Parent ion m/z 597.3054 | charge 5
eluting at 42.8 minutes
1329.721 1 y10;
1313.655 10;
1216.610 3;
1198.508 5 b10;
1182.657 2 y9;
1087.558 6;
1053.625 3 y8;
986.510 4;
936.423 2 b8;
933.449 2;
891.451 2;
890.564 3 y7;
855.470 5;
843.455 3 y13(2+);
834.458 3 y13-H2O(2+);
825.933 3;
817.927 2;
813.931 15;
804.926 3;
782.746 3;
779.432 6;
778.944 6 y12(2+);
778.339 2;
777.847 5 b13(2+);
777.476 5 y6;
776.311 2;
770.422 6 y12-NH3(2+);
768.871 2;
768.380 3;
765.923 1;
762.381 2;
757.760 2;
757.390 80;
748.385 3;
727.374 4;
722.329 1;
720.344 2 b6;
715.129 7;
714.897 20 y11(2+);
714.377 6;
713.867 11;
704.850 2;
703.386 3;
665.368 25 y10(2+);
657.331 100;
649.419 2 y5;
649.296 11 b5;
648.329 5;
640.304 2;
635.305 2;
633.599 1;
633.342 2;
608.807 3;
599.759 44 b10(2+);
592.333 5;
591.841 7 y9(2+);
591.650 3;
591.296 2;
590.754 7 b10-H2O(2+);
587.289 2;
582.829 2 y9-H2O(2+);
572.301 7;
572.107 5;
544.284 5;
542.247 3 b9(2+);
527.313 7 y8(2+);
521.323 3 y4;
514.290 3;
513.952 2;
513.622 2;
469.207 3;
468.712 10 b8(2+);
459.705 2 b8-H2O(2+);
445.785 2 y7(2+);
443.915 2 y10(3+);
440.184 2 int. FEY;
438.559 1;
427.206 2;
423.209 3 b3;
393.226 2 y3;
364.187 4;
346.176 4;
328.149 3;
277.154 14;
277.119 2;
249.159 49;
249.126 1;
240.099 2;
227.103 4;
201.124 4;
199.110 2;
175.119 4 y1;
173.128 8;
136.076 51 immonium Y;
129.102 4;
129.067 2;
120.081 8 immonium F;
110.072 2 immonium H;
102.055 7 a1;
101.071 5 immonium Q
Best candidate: ERHPEATDFDVEQVFEYIQKKAFR
Probability correct: 0.90
Formula: C135H200N36O41; Calculated mass: 2981.4672 Da; Bonds covered: 18 of 23; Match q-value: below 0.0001; Protein's organism: Akkermansia muciniphila
Likely co-fragmented peptide: YLSLPETMKEYFLR/3 at m/z 597.31, with b2 277.15, b3 364.19, y5 727.37, y6 855.47, y7 986.51, y8 1087.56, y9 1216.61, y10 1313.66

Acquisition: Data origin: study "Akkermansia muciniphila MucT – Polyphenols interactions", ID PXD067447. The sample material stems from Akkermansia muciniphila ATCC BAA-835. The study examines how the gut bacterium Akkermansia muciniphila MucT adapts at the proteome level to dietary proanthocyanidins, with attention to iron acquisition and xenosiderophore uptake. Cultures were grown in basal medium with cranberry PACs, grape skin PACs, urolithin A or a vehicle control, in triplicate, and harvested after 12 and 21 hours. Digestion of the proteins employed trypsin. Acquisition details: instrument Orbitrap Exploris 480, fragmentation HCD.